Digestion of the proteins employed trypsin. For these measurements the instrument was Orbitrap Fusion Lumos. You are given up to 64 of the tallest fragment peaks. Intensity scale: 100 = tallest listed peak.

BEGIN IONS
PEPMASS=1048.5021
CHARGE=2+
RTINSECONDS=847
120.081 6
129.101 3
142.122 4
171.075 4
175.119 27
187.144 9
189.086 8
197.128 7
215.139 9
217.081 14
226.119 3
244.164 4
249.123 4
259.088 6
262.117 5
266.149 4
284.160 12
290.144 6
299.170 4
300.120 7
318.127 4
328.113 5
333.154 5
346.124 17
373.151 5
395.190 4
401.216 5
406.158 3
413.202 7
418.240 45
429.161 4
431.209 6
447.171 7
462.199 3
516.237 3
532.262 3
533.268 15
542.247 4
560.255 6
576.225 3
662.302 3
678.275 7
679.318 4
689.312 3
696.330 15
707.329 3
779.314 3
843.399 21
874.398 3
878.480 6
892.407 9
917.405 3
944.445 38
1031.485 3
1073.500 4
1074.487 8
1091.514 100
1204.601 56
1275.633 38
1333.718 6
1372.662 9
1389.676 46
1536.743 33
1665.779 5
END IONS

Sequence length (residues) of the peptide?
It contains 17 residues.

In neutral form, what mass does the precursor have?
2094.990 Da. Working: subtract the proton mass 1.00728 from the m/z, then multiply by 2.

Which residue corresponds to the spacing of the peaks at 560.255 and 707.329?
A residue mass of 147.068, that of phenylalanine (F), matches the observed gap of 147.074.

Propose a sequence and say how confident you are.
- LTSEEFNAIFTFYDKDR | very high

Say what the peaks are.
immonium F = 120.081, int(TS-H2O) = 171.075, y1 = 175.119, a2 = 187.144, int(TS) = 189.086, b2-H2O = 197.128, b2 = 215.139, int(SE) = 217.081, int(FT) = 249.123, int(FN) = 262.117, b3-H2O = 284.160, y2 = 290.144, int(NAI) = 299.170, int(TSE-H2O) = 300.120, int(TSE) = 318.127, int(SEE-H2O) = 328.113, int(FNA) = 333.154, int(SEE) = 346.124, y3-NH3 = 401.216, int(EEF) = 406.158, b4-H2O = 413.202, y3 = 418.240, b4 = 431.209, int(TSEE) = 447.171, int(EFNA) = 462.199, y4-NH3 = 516.237, a5 = 532.262, y4 = 533.268, b5-H2O = 542.247, b5 = 560.255, b6-H2O = 689.312, y5 = 696.330, b6 = 707.329, y6 = 843.399, b8-H2O = 874.398, b8 = 892.407, y7 = 944.445, y8-H2O = 1073.500, y8-NH3 = 1074.487, y8 = 1091.514, y9 = 1204.601, y10 = 1275.633, y11-NH3 = 1372.662, y11 = 1389.676, y12 = 1536.743, y13 = 1665.779